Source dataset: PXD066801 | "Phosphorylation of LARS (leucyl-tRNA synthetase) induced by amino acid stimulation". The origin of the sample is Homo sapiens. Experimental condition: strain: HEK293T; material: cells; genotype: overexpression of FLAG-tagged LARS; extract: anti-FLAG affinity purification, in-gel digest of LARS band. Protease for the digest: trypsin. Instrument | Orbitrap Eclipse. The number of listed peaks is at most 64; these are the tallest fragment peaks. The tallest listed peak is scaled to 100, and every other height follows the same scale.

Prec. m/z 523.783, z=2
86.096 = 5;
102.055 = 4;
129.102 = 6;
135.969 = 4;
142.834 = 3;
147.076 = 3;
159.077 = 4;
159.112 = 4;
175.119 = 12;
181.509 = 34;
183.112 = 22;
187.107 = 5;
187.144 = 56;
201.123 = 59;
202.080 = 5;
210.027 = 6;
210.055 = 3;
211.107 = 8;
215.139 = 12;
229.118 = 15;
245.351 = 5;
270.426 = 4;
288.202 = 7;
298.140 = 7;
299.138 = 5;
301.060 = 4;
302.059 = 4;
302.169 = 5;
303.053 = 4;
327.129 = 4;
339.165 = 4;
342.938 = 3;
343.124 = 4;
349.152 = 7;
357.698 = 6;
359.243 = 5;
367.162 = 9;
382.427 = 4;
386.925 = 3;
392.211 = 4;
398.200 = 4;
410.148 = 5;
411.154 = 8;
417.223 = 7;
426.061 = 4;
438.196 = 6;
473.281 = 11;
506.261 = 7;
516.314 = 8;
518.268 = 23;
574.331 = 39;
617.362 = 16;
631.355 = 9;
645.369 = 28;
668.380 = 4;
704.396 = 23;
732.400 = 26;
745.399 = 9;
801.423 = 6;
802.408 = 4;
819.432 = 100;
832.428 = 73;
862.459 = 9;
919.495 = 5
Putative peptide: TISNITAGNR (99%)
Elemental formula: C42H75N15O16; Calculated mass: 1045.5516 Da; Intensity explained: 27%; Backbone bonds with an ion: 6 of 9; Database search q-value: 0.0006; Observed mass: 1045.551 Da; Specificity: one end was not made by the enzyme
Peaks accounted for:
mz,ion
86.096,immonium L/I
175.119,y1
187.144,a2
215.139,b2
302.169,b3
398.200,b4-18
417.223,y4
518.268,y5
631.355,y6
745.399,y7
832.428,y8